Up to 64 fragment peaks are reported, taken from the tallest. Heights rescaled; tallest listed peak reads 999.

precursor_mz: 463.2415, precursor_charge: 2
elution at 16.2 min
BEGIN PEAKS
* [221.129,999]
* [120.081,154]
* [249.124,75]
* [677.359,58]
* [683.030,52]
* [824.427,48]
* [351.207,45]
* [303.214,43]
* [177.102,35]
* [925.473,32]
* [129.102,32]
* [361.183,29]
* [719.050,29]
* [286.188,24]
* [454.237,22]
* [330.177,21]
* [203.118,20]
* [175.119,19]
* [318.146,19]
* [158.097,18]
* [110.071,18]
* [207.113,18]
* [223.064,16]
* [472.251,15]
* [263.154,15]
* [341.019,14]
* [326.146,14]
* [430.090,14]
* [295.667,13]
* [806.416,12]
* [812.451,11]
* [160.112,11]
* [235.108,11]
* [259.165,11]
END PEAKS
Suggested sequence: TFSTGERK
Match confidence: very high, 98%
PTMs: none
Chemical formula: C39H64N12O14
Precursor mass error: +2.1 ppm
Bond coverage: 4 of 7
Source protein: Exosome complex component RRP41 (EXOSC4, Q9NPD3)
Precursor neutral mass: 924.468 Da
Ions assigned: 120.081 (immonium F) | 129.102 (y1-H2O+) | 207.113 (internal FS-CO) | 221.129 (a2+) | 235.108 (internal FS) | 249.124 (b2+) | 286.188 (y2-NH3+) | 295.667 (y5++) | 303.214 (y2+) | 318.146 (b3-H2O+) | 330.177 (y6-H2O++) | 454.237 (precursor-H2O++) | 472.251 (y4-NH3+) | 677.359 (y6+) | 806.416 (y7-H2O+) | 824.427 (y7+) | 925.473 (precursor+)

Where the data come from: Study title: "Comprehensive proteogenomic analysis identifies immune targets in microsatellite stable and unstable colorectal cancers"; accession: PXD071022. Organism: Homo sapiens. Sample details: material: primary tumor tissue (colon); clinical group: colorectal adenocarcinoma; extract: HLA class I peptides (W6/32 immunoprecipitation). Digestion: none; peptides measured without protease treatment. For these measurements the instrument was Orbitrap Ascend.